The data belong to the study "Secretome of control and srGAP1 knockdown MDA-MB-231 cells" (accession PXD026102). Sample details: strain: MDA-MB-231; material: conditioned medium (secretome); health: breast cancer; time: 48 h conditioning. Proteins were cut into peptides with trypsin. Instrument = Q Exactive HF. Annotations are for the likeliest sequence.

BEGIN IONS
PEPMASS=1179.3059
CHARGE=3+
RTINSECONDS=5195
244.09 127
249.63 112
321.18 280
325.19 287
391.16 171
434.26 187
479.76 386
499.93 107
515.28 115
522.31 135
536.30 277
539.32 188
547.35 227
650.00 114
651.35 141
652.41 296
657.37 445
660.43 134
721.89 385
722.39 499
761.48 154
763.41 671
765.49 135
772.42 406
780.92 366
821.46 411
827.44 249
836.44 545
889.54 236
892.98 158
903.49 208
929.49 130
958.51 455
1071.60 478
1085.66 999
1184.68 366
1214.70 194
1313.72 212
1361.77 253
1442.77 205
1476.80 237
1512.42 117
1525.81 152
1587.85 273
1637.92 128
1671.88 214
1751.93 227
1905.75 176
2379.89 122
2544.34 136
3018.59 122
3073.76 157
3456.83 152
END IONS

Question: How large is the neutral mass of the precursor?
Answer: 3534.896 Da, the result of (m/z minus 1.00728) times 3.

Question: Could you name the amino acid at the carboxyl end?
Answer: Lysine, K.

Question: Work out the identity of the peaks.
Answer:
y3 +SSK: 321.18
y4 +L: 434.26
y5 +L: 547.35
y6 +L: 660.43
y7 +T: 761.48
y8 +Q: 889.54
y10 +PV: 1085.66
y11 +E: 1214.70
y12 +F: 1361.77
y13 +D: 1476.80
y15 +FQ: 1751.93
b6: 651.35
b7 +A: 722.39
b8 +V: 821.46
b9 +H: 958.51
b9++: 479.76
b10 +I: 1071.60
b10++: 536.30
b11 +I: 1184.68
b12 +E: 1313.72
b12++: 657.37
b13 +E: 1442.77
b13++: 721.89
b14++ +T: 772.42
b15 +Q: 1671.88
b15++: 836.44
b16++ +L: 892.98
y14-NH3: 1587.85
b14-H2O: 1525.81
b14-H2O++: 763.41
b15-H2O++: 827.44
QD internal: 244.09
PVQ internal: 325.19
FQD internal: 391.16
PVQTL internal: 539.32
PVQTLL internal: 652.41

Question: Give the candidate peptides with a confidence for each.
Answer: AISLEHAVHIIEETQLFQDFEPVQTLLLSSK 98%

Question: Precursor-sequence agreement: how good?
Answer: m/z calculated: 1179.2943. Resulting error: +9.9 ppm.

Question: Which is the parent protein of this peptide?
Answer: Semaphorin-4D (SEMA4D, Q92854), residues 451 to 481.